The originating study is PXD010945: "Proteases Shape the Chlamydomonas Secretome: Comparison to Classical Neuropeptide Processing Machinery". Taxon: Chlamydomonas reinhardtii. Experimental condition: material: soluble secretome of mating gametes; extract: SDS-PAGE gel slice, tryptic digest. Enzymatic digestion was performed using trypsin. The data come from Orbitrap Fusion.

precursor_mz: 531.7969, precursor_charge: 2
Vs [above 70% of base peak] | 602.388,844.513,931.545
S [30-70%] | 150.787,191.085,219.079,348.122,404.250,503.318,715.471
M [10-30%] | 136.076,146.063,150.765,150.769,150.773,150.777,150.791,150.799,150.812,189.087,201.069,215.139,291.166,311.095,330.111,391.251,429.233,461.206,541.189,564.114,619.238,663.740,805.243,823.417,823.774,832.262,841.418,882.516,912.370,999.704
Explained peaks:
y4: 404.250
y5 +V: 503.318
y6 +V: 602.388
y7 +L: 715.471
y8 +E: 844.513
y9 +S: 931.545
b2 +MS: 219.079
b3 +E: 348.122
b4 +L: 461.206
b2-H2O: 201.069
b3-H2O: 330.111
a2: 191.085
int SELV: 429.233
Call: MSELVVSVAK
Match confidence: firm
Modified residues: none; Precursor error: +0.2 ppm; Intensity explained: 54%; Backbone bonds with an ion: 6 of 9; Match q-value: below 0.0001; Protein match: E1 ubiquitin-activating enzyme (CHLRE_09g386400v5, A8J1C1); Species: Chlamydomonas reinhardtii; Residues the ladder does not order: S7-K10